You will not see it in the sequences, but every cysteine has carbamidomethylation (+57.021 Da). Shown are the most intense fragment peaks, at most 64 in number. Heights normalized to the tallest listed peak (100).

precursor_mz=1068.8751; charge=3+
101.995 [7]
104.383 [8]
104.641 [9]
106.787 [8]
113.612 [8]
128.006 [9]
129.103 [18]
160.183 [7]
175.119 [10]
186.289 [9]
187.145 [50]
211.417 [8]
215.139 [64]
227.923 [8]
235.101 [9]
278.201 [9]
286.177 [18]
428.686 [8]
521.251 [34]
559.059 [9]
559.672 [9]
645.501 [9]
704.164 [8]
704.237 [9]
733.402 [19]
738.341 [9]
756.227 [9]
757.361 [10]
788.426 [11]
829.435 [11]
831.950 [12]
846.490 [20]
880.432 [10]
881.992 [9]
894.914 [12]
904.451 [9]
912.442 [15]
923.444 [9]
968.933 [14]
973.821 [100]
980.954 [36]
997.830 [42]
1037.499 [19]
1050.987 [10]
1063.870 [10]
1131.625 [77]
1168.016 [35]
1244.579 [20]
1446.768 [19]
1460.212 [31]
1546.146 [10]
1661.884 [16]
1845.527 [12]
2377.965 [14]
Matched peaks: 175.119 y(1) +R, 521.251 y(5), 733.402 y(7) +LV, 846.490 y(8) +I, 1131.625 y(11) +GEV, 1446.768 y(14) +SDI, 1661.884 y(16) +SK, 1460.212 y(27)(2+), 973.821 y(27)(3+), 215.139 b(2) +TI, 286.177 b(3) +A, 1244.579 b(11), 923.444 b(17)(2+), 980.954 b(18)(2+) +D, 1037.499 b(19)(2+) +I, 187.145 a(2)
Sequences that fit:
  TIAPCQKAMQDAEVSKSDIGEVILVGGMTR	0.90
Calculated monoisotopic mass: 3203.5989 Da | Mass error: +1.4 ppm | Share of listed intensity explained: 55% | Backbone bonds with an ion: 12 of 29 | Species: Homo sapiens | Residues the ladder does not order: T1-I2, P4-D11, A12-V14, S15-K16, G20-V22, L24-V25, G26-T29

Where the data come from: This sample is of Homo sapiens origin. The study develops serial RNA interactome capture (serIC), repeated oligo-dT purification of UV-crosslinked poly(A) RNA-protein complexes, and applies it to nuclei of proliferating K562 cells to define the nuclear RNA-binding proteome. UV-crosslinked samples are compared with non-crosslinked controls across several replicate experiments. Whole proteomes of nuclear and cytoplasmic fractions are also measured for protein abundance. Peptides were produced with trypsin as the protease. Fragmented using HCD.